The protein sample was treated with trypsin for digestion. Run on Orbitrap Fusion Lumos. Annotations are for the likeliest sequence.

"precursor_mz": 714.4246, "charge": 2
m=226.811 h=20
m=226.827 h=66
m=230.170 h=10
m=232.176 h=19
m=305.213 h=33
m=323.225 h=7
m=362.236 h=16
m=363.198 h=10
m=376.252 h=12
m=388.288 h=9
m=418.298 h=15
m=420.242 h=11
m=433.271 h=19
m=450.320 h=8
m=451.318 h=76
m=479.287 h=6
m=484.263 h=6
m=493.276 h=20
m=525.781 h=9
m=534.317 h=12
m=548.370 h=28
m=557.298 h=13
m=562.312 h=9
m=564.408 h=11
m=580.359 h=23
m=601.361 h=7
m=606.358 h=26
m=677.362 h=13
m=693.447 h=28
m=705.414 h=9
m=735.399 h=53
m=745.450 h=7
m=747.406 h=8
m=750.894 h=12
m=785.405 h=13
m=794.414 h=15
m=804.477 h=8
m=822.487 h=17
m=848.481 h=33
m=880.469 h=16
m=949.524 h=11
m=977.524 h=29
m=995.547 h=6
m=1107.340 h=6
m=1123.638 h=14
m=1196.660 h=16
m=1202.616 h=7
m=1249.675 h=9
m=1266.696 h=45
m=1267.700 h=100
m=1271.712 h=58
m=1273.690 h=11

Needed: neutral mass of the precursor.
Neutral mass: 1426.835 Da; formula: (m/z − 1.00728) × 2.

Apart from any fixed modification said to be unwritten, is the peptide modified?
Yes, specifically a TMTpro tag on the N-terminus, deamidation on Q6 and a TMTpro tag on K7.

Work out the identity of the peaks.
451.318 y(1), 580.359 y(2), 693.447 y(3), 822.487 y(4), 362.236 b(1), 493.276 b(2), 606.358 b(3), 735.399 b(4), 848.481 b(5), 977.524 b(6), 804.477 y(4)-H2O, 949.524 a(6), 705.414 p-H2O^2+, 305.213 tag ion

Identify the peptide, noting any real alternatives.
(+304.21)-GMIELQ(+0.98)K(+304.21) (secure, 99%)

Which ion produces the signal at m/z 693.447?
It is y(3) at m/z 693.447: the last 3 residues (LQK), charge 1+.

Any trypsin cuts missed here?
None present.

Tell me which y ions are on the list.
y1, y2, y3 and y4.